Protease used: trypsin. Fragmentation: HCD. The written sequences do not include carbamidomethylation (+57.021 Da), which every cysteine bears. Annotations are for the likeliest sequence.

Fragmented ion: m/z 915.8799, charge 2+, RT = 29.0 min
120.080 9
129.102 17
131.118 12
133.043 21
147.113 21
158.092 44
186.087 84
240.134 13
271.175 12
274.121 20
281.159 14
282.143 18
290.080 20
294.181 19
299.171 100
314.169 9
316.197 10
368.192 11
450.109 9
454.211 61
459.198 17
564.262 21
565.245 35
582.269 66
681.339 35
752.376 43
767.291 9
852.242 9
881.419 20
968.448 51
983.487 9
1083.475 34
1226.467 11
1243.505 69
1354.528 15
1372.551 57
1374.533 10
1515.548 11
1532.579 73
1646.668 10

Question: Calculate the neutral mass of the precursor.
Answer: The value is 1829.745 Da, the product of (m/z − 1.00728) and 2.

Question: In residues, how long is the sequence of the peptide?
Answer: Residues: 15.

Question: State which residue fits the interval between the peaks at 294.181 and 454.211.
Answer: Observed 160.030, residue mass 160.031, matched to cysteine (C) with carbamidomethylation.

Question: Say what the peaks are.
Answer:
- 147.113: y1
- 294.181: y2
- 454.211: y3
- 582.269: y4
- 681.339: y5
- 752.376: y6
- 881.419: y7
- 968.448: y8
- 1083.475: y9
- 1243.505: y10
- 1372.551: y11
- 1532.579: y12
- 186.087: b2
- 299.171: b3
- 459.198: b4
- 129.102: y1-H2O
- 564.262: y4-H2O
- 565.245: y4-NH3
- 1354.528: y11-H2O
- 1515.548: y12-NH3
- 281.159: b3-H2O
- 282.143: b3-NH3
- 158.092: a2
- 271.175: a3
- 274.121: LC internal
- 290.080: CE internal
- 450.109: CEC internal
- 120.080: imm(F)
- 133.043: imm(C(cam))

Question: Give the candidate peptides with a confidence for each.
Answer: NALCECDSEAVQCFK (near certain, 99%)